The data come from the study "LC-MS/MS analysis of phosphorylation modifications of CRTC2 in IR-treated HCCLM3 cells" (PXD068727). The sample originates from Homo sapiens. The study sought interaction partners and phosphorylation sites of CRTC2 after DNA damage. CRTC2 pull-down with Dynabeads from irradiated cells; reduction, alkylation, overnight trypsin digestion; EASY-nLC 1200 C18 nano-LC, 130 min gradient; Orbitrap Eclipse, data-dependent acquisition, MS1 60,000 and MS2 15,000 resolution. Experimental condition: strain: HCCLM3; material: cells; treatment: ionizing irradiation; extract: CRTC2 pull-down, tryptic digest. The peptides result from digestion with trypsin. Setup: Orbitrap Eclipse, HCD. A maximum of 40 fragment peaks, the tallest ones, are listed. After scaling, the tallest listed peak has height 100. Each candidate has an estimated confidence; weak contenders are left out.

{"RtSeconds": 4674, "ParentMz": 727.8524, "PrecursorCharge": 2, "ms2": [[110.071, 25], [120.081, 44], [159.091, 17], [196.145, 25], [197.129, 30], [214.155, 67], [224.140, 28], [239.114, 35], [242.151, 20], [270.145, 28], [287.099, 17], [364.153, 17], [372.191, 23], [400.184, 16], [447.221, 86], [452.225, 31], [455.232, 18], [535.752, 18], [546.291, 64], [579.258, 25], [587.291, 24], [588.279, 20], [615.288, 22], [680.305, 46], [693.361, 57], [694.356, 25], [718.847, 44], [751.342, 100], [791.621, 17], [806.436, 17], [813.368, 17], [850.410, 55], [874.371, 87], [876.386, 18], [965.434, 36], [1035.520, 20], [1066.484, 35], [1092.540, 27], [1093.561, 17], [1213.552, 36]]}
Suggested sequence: QLFTDVATGEMSR
Confidence: 99%
Could also be: nothing close
Mods: none
Chemical formula: C61H99N17O22S
Calculated monoisotopic mass: 1453.6871 Da
Precursor mass error: +2.1 ppm
Matched intensity: 43%
Cleavages seen: 7 of 12
Precursor neutral mass: 1453.690 Da
Order not shown by the fragments: Q1-L2, G9-R13
Identified fragments: 120.081 imm(F), 214.155 a2+, 224.140 b2-H2O+, 242.151 b2+, 364.153 int FTD, 372.191 b3-NH3+, 579.258 y5+, 680.305 y6+, 718.847 prec-H2O++, 751.342 y7+, 850.410 y8+, 965.434 y9+, 1066.484 y10+, 1213.552 y11+
Probable co-eluting peptide: HTVNYGSDLTGGGDLFVGNEK (3+), giving 239.114 b2+, 447.221 y4+, 452.225 b4+, 546.291 y5+, 615.288 b5+, 693.361 y6+, 874.371 b8+, 1035.520 y10+, 1092.540 y11+